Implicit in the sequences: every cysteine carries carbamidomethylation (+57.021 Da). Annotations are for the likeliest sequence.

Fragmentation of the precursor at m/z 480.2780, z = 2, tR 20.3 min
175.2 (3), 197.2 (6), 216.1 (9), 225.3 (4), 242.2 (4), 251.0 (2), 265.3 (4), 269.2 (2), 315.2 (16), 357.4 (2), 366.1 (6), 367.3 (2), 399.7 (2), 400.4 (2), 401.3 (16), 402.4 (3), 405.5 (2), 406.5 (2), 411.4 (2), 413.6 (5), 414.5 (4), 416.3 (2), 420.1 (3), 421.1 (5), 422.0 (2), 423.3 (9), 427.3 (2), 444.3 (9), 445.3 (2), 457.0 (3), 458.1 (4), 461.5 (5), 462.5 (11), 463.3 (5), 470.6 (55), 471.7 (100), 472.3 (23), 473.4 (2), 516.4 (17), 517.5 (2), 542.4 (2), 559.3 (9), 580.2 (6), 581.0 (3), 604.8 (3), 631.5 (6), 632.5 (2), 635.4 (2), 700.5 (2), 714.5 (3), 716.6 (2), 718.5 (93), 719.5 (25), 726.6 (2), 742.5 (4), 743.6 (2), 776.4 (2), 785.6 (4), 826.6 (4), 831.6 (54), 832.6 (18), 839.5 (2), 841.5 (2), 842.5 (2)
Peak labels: [(471.7, "parent-18^2"), (718.5, "y6"), (831.6, "y7"), (719.5, "y6 M+1"), (832.6, "y7 M+1"), (516.4, "y4"), (401.3, "y3"), (444.3, "b4"), (559.3, "b5"), (631.5, "y5"), (242.2, "b2"), (225.3, "b2-17"), (785.6, "b7"), (175.2, "y1"), (402.4, "y3 M+1"), (517.5, "y4 M+1"), (427.3, "b4-17"), (445.3, "b4 M+1"), (632.5, "y5 M+1")]
Peptide: KISDDIIR
Confidence: firm, 99%
Could also be: none in contention
PTMs: none; Elemental formula: C41H74N12O14; Monoisotopic mass: 958.5447 Da; Precursor mass error: -3.4 ppm; Observed mass: 958.541 Da; Order taken from the database: none

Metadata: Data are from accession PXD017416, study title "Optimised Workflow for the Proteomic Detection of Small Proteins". Organism(s): Bacillus subtilis subsp. subtilis str. 168. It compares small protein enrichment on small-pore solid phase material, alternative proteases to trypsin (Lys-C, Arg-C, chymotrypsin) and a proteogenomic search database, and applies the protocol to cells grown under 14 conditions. Sample conditions: strain: 168 trp+; material: cells (intracellular proteins); extract: Arg-C digest; method: LTQ Orbitrap Elite, CID. Digestion was done with trypsin. Fragmented by CID. Expect fragment mass errors of up to 0.5 m/z.